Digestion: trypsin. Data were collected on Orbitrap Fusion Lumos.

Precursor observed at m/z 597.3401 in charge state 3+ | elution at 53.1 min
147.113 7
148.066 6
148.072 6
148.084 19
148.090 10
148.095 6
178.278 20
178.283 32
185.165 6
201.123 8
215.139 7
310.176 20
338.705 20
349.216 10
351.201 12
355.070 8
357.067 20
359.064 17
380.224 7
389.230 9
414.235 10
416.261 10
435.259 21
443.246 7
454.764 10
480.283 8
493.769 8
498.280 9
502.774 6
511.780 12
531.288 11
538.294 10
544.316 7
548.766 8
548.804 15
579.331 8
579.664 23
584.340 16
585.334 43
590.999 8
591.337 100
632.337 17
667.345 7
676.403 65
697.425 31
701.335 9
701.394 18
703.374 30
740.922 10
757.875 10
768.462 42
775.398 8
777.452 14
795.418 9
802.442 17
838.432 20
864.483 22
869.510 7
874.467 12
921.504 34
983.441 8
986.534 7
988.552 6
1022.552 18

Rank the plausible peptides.
  KDAVLGLATGSTPVGLYK, 0.99

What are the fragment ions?
591.337 [precursor-18(3+)], 676.403 [y6], 768.462 [b8], 921.504 [y9], 697.425 [b7], 864.483 [y8], 435.259 [b9(2+)], 338.705 [y6(2+)], 310.176 [y2], 1022.552 [y10], 584.340 [b6], 548.804 [b12-18(2+)], 777.452 [y7], 511.780 [y10(2+)], 349.216 [b7(2+)], 414.235 [b4], 538.294 [y11-18(2+)], 740.922 [b16(2+)], 454.764 [b10-18(2+)], 389.230 [y7(2+)], 498.280 [b11-18(2+)], 480.283 [y4], 380.224 [y7-18(2+)], 869.510 [b9], 147.113 [y1], 502.774 [y10-18(2+)]